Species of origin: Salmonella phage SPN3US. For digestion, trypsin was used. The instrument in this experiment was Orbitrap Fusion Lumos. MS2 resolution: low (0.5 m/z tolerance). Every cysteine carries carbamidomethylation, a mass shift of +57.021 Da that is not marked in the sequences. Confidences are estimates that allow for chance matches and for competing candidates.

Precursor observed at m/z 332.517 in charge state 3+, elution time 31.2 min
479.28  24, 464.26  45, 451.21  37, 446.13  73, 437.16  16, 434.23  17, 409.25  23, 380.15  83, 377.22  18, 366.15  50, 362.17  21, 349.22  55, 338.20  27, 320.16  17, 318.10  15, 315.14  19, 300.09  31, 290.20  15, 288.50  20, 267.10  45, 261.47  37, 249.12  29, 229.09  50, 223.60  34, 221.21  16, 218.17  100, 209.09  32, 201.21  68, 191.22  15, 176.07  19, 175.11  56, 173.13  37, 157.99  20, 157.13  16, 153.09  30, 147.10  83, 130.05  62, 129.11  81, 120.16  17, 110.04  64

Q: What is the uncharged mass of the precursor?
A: 994.529 Da, which is the difference m/z − 1.00728 multiplied by 3.

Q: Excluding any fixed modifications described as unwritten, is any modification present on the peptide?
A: No, nothing to report.

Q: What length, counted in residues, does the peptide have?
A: It has 9 residues.

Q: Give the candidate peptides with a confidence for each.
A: {"LEHAVPMAK": "very high"}

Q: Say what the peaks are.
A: y2 (218.17); y1 (147.10); b3 (380.15); y1-H2O (129.11); y4 (446.13); immonium H (110.04); y3 (349.22); b4 (451.21); y4(2+) (223.60); b3-H2O (362.17); b6-H2O(2+) (315.14); y7(2+) (377.22)

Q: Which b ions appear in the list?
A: b3 and b4.

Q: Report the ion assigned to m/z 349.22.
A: Peak m/z 349.22 -> y3: the last 3 residues (MAK), charge 1+.

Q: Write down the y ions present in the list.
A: y1, y2, y3, y4 and y7.

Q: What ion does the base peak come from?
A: m/z 218.17 is y2: the last 2 residues (AK), charge 1+.